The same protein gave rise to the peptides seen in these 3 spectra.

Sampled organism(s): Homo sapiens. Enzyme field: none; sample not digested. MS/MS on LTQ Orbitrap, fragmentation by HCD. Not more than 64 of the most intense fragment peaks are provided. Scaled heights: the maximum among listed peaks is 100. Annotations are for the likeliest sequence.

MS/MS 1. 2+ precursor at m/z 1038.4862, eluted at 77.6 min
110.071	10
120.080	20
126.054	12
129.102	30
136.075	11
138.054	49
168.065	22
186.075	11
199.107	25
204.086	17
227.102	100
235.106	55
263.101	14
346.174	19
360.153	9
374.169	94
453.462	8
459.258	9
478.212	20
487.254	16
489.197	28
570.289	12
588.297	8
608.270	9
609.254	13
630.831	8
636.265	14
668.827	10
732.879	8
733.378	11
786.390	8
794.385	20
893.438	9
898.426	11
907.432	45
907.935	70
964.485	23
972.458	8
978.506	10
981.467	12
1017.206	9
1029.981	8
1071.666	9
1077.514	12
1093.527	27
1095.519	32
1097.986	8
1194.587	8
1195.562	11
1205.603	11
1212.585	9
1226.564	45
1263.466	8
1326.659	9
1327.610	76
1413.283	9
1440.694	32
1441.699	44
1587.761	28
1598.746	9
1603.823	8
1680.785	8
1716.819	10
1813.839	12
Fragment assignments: 120.080 is immonium F | 199.107 is internal-PE-28 | 227.102 is internal-PE | 235.106 is a2 | 263.101 is b2 | 360.153 is b3 | 374.169 is internal-FPE | 478.212 is y4 | 487.254 is internal-PEFL | 489.197 is b4 | 588.297 is internal-PEFLT | 608.270 is a5 | 609.254 is y5 | 636.265 is b5 | 794.385 is y13^2 | 893.438 is y7 | 898.426 is y15-18^2 | 907.432 is y15^2 | 907.935 is y15^2 M+1 | 964.485 is y8 | 972.458 is y16-17^2 | 1077.514 is y9-18 | 1095.519 is y9 | 1226.564 is y10 | 1327.610 is y11 | 1440.694 is y12 | 1441.699 is y12 M+1 | 1587.761 is y13 | 1598.746 is b13 | 1716.819 is y14
Sequences that fit:
1) DFPEFLTMMARKMKDTD: 0.99

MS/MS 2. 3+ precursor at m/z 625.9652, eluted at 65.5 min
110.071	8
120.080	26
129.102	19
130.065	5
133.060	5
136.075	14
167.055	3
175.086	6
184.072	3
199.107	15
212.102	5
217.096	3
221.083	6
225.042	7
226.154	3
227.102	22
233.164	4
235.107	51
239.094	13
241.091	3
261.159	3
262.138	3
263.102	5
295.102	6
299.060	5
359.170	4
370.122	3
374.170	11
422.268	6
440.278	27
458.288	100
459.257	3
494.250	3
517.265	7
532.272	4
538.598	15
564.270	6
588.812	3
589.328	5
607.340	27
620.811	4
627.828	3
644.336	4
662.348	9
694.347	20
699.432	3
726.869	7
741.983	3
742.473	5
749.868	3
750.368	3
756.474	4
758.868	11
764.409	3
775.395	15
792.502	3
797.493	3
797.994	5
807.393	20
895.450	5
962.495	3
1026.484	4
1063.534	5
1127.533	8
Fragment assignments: 120.080 is immonium F | 235.107 is a2 | 262.138 is y2 | 263.102 is b2 | 374.170 is internal-FPE | 532.272 is y9-64^2 | 538.598 is y13^3 | 564.270 is y9^2 | 588.812 is y10-64^2 | 620.811 is y10^2 | 662.348 is y11-64^2 | 694.347 is y11^2 | 726.869 is y12-64^2 | 749.868 is y12-18^2 | 750.368 is y12-18^2 M+1 | 758.868 is y12^2 | 764.409 is y6 | 775.395 is y13-64^2 | 807.393 is y13^2 | 895.450 is y7 | 1026.484 is y8 | 1063.534 is y9-64 | 1127.533 is y9
Sequences that fit:
1) DFPEFLTMMARKM(+15.99)KD: 0.85
2) DFPEFLTMM(+15.99)ARKMKD: 0.10
The peaks do not settle the modification site.

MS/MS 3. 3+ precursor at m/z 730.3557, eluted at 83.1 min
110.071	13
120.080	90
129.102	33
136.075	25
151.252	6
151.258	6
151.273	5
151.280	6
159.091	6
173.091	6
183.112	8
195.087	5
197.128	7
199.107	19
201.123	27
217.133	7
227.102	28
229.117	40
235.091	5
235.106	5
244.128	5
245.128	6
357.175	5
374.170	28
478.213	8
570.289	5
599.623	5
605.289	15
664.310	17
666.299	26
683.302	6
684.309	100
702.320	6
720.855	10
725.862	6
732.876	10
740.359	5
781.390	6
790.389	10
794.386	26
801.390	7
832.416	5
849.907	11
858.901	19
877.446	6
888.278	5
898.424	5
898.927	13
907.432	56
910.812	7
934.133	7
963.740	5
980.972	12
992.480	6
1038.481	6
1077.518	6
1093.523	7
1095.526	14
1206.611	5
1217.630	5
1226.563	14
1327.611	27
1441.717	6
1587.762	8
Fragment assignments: 120.080 is immonium F | 199.107 is internal-PE-28 | 201.123 is a2 | 217.133 is internal-FP-28 | 227.102 is internal-PE | 229.117 is b2 | 235.091 is y2 | 244.128 is internal-KD | 245.128 is internal-FP | 374.170 is internal-FPE | 478.213 is y4 | 605.289 is y15^3 | 664.310 is y11^2 | 720.855 is y12^2 | 794.386 is y13^2 | 849.907 is y14-18^2 | 858.901 is y14^2 | 898.424 is y15-18^2 | 898.927 is y15-17^2 | 907.432 is y15^2 | 980.972 is y16^2 | 1038.481 is y17^2 | 1077.518 is y9-18 | 1095.526 is y9 | 1226.563 is y10 | 1327.611 is y11 | 1587.762 is y13
Sequences that fit:
1) IDFPEFLTMMARKMKDTD: 0.99

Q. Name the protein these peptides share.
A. Calmodulin-1 (CALM1, P0DP23).

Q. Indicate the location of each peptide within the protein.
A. IDFPEFLTMMARKMKDTD (64-81), DFPEFLTMMARKMKD (65-79), DFPEFLTMMARKMKDTD (65-81).

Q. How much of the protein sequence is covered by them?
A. Of 149 residues, they cover 18 (12%).